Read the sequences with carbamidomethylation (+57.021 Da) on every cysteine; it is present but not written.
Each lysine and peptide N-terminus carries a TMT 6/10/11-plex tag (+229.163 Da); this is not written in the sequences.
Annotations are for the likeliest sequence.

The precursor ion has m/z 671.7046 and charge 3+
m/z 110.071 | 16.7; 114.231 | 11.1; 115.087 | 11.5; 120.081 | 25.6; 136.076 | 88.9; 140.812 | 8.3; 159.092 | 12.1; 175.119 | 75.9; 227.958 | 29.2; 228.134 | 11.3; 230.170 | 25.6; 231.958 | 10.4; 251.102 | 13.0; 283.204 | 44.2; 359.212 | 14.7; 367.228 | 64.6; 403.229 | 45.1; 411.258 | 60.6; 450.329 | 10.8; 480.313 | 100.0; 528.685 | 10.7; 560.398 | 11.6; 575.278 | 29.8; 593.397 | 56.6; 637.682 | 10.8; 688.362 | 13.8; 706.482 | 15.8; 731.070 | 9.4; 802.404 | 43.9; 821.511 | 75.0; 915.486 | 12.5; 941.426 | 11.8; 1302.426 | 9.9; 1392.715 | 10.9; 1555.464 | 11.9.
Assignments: 175.119 = y1 +R | 403.229 = y3 +LD | 575.278 = y5 +GD | 688.362 = y6 +L | 802.404 = y7 +N | 915.486 = y8 +L | 367.228 = b1 +H | 480.313 = b2 +L | 593.397 = b3 +I | 706.482 = b4 +L | 821.511 = b5 +D | 411.258 = b5²⁺ | 228.134 = internal-NL | 110.071 = imm H | 136.076 = imm Y | 230.170 = cleaved tag
Candidate peptides:
  HLILDYNLNLGDLDR, 99%
Modifications: only the fixed ones; Intensity explained: 73%; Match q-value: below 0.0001

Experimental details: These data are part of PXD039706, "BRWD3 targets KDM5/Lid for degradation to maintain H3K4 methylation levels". The sample is from Drosophila melanogaster. The peptides result from digestion with trypsin. Run on Orbitrap Fusion, fragmented with HCD.